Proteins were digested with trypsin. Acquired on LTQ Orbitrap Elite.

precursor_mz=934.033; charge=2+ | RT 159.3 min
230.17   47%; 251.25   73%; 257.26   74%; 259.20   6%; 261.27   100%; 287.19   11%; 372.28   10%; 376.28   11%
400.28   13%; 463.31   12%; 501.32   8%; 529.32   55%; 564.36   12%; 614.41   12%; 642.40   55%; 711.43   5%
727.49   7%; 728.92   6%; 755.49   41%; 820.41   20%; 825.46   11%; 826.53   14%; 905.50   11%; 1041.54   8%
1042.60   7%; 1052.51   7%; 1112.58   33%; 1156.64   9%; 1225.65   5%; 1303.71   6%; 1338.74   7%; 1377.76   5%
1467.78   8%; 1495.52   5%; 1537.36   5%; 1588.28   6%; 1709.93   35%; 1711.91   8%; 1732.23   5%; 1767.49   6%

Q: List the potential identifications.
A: [+229.1629]-GLELIASENFTSK[+229.1629], probability 99%

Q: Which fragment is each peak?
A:
529.32,b3
642.40,b4
230.17,tag ion
755.49,b5
1112.58,y8
826.53,b6
400.28,b2
564.36,y3
463.31,y2
614.41,a4
287.19,b1
825.46,y5
376.28,y1
372.28,a2
1156.64,b9
1467.78,y11
1041.54,y7
501.32,a3
727.49,a5
1338.74,y10
1042.60,b8
1303.71,b10
259.20,a1
711.43,y4
1225.65,y9

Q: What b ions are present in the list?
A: b1, b2, b3, b4, b5, b6, b8, b9 and b10.